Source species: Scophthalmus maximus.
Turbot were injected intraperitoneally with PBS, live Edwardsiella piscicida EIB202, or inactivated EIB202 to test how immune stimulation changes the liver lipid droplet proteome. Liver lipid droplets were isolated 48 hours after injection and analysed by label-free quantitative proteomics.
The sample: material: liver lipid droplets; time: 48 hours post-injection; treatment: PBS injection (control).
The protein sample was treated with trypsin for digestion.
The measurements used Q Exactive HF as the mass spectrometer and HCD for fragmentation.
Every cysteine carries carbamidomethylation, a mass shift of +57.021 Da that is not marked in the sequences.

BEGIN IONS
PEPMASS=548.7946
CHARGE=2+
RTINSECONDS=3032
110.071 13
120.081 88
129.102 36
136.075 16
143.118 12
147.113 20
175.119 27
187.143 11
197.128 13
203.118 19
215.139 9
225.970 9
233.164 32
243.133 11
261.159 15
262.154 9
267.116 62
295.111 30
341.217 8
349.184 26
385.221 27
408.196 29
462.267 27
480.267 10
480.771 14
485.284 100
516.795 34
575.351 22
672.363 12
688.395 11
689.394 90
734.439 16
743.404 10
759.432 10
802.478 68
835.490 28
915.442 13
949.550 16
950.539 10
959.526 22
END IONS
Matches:
1. M[Oxidation]FLNLLSSR (99%)
PTMs: oxidation on M1; Formula: C48H81N13O14S; Calculated monoisotopic mass: 1095.5747 Da; Explained intensity: 58%; Backbone bonds with an ion: 8 of 8; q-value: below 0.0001
Marked peaks:
- y6, 689.394
- imm. F, 120.081
- y7, 802.478
- a2, 267.116
- p-64^2, 516.795
- internal FL-28, 233.164
- b2, 295.111
- b3, 408.196
- y4, 462.267
- y1, 175.119
- y3, 349.184
- y5, 575.351
- y8, 949.550
- internal FL, 261.159
- y6-17, 672.363
- y2, 262.154
- internal LNL, 341.217